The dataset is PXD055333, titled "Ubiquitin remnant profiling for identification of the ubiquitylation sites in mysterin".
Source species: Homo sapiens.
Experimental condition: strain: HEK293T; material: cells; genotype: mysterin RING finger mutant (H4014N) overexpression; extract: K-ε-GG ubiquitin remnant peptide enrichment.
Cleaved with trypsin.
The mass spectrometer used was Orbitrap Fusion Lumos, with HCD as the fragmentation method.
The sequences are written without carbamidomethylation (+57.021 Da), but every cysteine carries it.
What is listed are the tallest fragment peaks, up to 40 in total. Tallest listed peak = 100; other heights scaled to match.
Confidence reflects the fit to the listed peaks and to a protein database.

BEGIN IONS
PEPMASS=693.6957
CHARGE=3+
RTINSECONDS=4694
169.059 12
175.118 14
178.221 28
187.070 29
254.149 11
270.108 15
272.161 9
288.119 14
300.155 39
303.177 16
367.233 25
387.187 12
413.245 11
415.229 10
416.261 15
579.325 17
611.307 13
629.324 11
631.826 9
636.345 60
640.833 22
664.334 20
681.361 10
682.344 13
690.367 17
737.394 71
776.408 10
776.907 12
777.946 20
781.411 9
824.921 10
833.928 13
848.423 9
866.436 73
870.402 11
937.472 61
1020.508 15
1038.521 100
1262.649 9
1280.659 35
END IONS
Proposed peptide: EGLIDTAVK[+114.0429]TAETGYIQR (firm)
Modified residues: a diglycine remnant of ubiquitin on K9; Formula: C89H147N25O32; Precursor error: +0.4 ppm; Share of listed intensity explained: 85%; Cleavages seen: 15 of 17; Source protein: DNA-directed RNA polymerase II subunit RPB1 (POLR2A, P24928); Observed mass: 2078.065 Da; Order not shown by the fragments: E1-G2, T6-A7
Fragment assignments: {"1038.521": "y9", "866.436": "y7", "737.394": "y6", "937.472": "y8", "636.345": "y5", "300.155": "b3", "1280.659": "y10", "187.070": "b2", "640.833": "y10++", "579.325": "y4", "690.367": "y11++", "303.177": "y2", "416.261": "y3", "270.108": "int. DTA-H2O", "1020.508": "y9-H2O", "288.119": "int. DTA", "175.118": "y1", "682.344": "b7-H2O", "833.928": "y14++", "611.307": "b6-H2O", "387.187": "int. DTAV", "776.907": "y13++ isotope", "169.059": "b2-H2O", "681.361": "y11-H2O++", "824.921": "y14-H2O++", "415.229": "int. K[+114.0429]TA", "776.408": "y13++", "631.826": "y10-H2O++", "781.411": "b8-H2O", "272.161": "a3", "848.423": "y7-H2O", "1262.649": "y10-H2O"}